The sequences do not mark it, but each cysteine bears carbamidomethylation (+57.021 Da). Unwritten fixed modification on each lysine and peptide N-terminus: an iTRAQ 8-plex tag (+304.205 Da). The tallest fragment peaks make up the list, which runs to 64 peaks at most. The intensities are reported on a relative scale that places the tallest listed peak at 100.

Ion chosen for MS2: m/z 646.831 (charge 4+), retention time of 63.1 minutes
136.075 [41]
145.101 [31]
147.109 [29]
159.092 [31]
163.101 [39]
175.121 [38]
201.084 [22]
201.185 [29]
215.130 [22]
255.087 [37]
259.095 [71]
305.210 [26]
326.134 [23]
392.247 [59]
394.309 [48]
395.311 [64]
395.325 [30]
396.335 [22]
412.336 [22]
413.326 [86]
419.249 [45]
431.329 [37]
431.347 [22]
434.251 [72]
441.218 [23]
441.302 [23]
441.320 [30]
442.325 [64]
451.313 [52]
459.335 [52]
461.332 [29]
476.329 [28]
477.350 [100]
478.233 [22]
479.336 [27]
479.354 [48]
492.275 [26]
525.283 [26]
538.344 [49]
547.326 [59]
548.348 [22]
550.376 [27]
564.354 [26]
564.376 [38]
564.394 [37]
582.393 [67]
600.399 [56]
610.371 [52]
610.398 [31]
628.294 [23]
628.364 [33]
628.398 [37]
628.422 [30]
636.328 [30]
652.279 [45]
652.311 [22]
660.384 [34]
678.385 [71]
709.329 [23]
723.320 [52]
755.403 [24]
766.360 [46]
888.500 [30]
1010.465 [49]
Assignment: EIMPILMDTLISSLASSSSER 90%
Modifications: only the fixed ones | Explained intensity: 18% | Backbone bonds with an ion: 9 of 20 | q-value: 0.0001 | Residues the ladder does not order: P4-I5, L6-I11, S12-L14, S18-E20
Labelled peaks:
136.075 [41] [n/a]
145.101 [31] [n/a]
147.109 [29] [n/a]
159.092 [31] [n/a]
163.101 [39] [n/a]
175.121 [38] [y1]
201.084 [22] [n/a]
201.185 [29] [n/a]
215.130 [22] [n/a]
255.087 [37] [n/a]
259.095 [71] [n/a]
305.210 [26] [tag ion]
326.134 [23] [n/a]
392.247 [59] [n/a]
394.309 [48] [n/a]
395.311 [64] [n/a]
395.325 [30] [n/a]
396.335 [22] [n/a]
412.336 [22] [n/a]
413.326 [86] [n/a]
419.249 [45] [n/a]
431.329 [37] [n/a]
431.347 [22] [n/a]
434.251 [72] [b1]
441.218 [23] [n/a]
441.302 [23] [n/a]
441.320 [30] [n/a]
442.325 [64] [n/a]
451.313 [52] [n/a]
459.335 [52] [n/a]
461.332 [29] [n/a]
476.329 [28] [n/a]
477.350 [100] [n/a]
478.233 [22] [y4]
479.336 [27] [n/a]
479.354 [48] [n/a]
492.275 [26] [n/a]
525.283 [26] [n/a]
538.344 [49] [n/a]
547.326 [59] [b2]
548.348 [22] [n/a]
550.376 [27] [n/a]
564.354 [26] [n/a]
564.376 [38] [n/a]
564.394 [37] [n/a]
582.393 [67] [n/a]
600.399 [56] [n/a]
610.371 [52] [n/a]
610.398 [31] [n/a]
628.294 [23] [n/a]
628.364 [33] [n/a]
628.398 [37] [n/a]
628.422 [30] [n/a]
636.328 [30] [n/a]
652.279 [45] [y6]
652.311 [22] [n/a]
660.384 [34] [n/a]
678.385 [71] [b3]
709.329 [23] [n/a]
723.320 [52] [y7]
755.403 [24] [n/a]
766.360 [46] [n/a]
888.500 [30] [b5]
1010.465 [49] [y10]

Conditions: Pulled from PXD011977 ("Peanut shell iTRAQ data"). Organism(s): Arachis hypogaea. Sample details: run type: fraction series; material: shell; extract: high-pH reversed-phase peptide fraction; itraq channels: mixed treatment conditions. The protein sample was treated with trypsin for digestion. Recorded on TripleTOF 5600.